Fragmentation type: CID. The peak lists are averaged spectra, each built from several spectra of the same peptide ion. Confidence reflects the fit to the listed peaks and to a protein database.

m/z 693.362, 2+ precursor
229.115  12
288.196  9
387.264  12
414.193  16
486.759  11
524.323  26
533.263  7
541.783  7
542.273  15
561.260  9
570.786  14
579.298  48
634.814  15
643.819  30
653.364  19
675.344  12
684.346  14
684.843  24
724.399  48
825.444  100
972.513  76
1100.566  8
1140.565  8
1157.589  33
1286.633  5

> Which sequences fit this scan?
VEGQFTAEHVIR (almost certain, 99%)

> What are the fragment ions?
825.444 is y7; 972.513 is y8; 724.399 is y6; 579.298 is y10²⁺; 1157.589 is y10; 643.819 is y11²⁺; 524.323 is y4; 684.843 is parent-NH3²⁺; 653.364 is y5; 414.193 is b4; 634.814 is y11-H2O²⁺; 542.273 is y9-NH3²⁺; 684.346 is parent-H2O²⁺; 570.786 is y10-NH3²⁺; 387.264 is y3; 229.115 is b2; 486.759 is y8²⁺; 561.260 is b5; 288.196 is y2; 1140.565 is y10-NH3; 1100.566 is y9; 541.783 is y9-H2O²⁺; 533.263 is a5; 1286.633 is y11